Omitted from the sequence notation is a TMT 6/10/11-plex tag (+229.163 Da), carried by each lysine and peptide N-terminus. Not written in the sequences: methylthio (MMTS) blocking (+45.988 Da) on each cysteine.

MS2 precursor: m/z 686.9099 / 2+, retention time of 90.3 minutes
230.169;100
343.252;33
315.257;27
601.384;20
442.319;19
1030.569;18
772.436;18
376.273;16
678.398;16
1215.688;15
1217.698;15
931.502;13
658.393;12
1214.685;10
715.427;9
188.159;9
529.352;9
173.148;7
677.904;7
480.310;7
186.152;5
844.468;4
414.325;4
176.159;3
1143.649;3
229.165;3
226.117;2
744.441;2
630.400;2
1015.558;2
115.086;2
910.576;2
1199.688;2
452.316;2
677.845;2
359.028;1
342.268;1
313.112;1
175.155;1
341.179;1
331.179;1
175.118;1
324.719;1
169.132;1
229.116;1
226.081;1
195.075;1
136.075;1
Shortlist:
* IVSENPQK (prob. 0.99)
PTMs: only the fixed ones
Molecular formula: C55[13C]8H107N13[15N]2O18
Intensity explained: 76%
Cleavages seen: 6 of 7
Organism: Rattus norvegicus
Order not fixed by the main ion series: P6-Q7
Ions assigned: 376.273: y1 | 601.384: y3 | 715.427: y4 | 844.468: y5 | 931.502: y6 | 1030.569: y7 | 343.252: b1 | 442.319: b2 | 529.352: b3 | 658.393: b4 | 772.436: b5 | 315.257: a1 | 414.325: a2 | 630.400: a4 | 744.441: a5 | 677.904: prec-H2O^2 | 678.398: prec-NH3^2 | 226.117: internal PQ | 230.169: whole tag

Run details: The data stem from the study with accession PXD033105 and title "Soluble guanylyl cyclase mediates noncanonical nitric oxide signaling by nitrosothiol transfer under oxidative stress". Species listed for the study: Mus musculus and Rattus norvegicus. Protease for the digest: trypsin. The mass spectrometer used for acquisition was Q Exactive HF.